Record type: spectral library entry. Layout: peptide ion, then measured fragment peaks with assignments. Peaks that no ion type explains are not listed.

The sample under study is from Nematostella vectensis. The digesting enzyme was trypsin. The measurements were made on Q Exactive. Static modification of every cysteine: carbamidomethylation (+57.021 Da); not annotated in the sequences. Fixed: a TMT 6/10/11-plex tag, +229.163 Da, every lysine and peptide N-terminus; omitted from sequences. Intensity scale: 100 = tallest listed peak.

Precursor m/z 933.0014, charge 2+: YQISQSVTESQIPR
101.071[9] (immonium Q)
112.087[8] (immonium R-NH3)
136.075[4] (immonium Y)
175.118[15] (y1)
216.097[9] (int(SQ))
230.169[100] (whole tag)
231.097[7] (int(TE))
255.144[37] (y2-NH3)
272.170[40] (y2)
365.237[25] (a1)
385.254[6] (y3)
393.232[51] (b1)
493.295[14] (a2)
521.290[76] (b2)
600.344[33] (y5)
606.378[16] (a3)
634.373[32] (b3)
721.404[16] (b4)
729.386[5] (y6)
830.432[13] (y7)
849.462[15] (b5)
929.500[8] (y8)
936.493[21] (b6)
1016.532[19] (y9)
1017.552[7] (b7-H2O)
1035.563[15] (b7)
1118.599[8] (b8-H2O)
1136.610[16] (b8)
1144.589[11] (y10)
1231.621[46] (y11)
1265.655[9] (b9)
1344.706[25] (y12)
1352.685[6] (b10)
1472.762[23] (y13)
1480.740[9] (b11)
1593.822[6] (b12)
Conf.: 0.99

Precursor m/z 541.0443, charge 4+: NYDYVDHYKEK
110.071[64] (immonium H)
136.075[77] (immonium Y)
225.097[6] (int(DH-CO))
230.169[30] (whole tag)
253.092[10] (int(DH))
273.133[4] (int(HY-CO))
301.128[4] (int(HY))
316.217[2] (a1)
344.211[12] (b1)
376.274[11] (y1)
416.154[2] (int(DHY))
479.280[3] (a2)
487.305[3] (y2-H2O)
505.316[12] (y2)
507.275[14] (b2)
622.300[100] (b3)
757.367[7] (a4)
773.411[2] (int(DHYK))
785.362[39] (b4)
856.437[2] (a5)
862.573[40] (y3)
884.431[7] (b5)
999.457[30] (b6)
1025.635[77] (y4)
1108.521[3] (a7)
1136.515[7] (b7)
1144.684[2] (y5-H2O)
1162.693[64] (y5)
1259.708[6] (y6-H2O)
1277.719[48] (y6)
1358.777[3] (y7-H2O)
1376.787[12] (y7)
1539.849[8] (y8)
Conf.: 0.99

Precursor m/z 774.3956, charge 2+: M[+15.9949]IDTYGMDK
136.075[8] (immonium Y)
230.169[100] (whole tag)
376.275[72] (y1)
377.204[12] (b1)
426.290[8] (b2-CH4SO)
491.301[9] (y2)
541.317[52] (b3-CH4SO)
605.314[6] (b3)
622.342[6] (y3)
642.363[10] (b4-CH4SO)
679.362[18] (y4)
805.428[8] (b5-CH4SO)
842.425[18] (y5)
862.449[8] (b6-CH4SO)
926.446[6] (b6)
943.472[36] (y6)
993.488[6] (b7-CH4SO)
1058.499[15] (y7)
1108.514[26] (b8-CH4SO)
1171.581[12] (y8)
Conf.: 0.99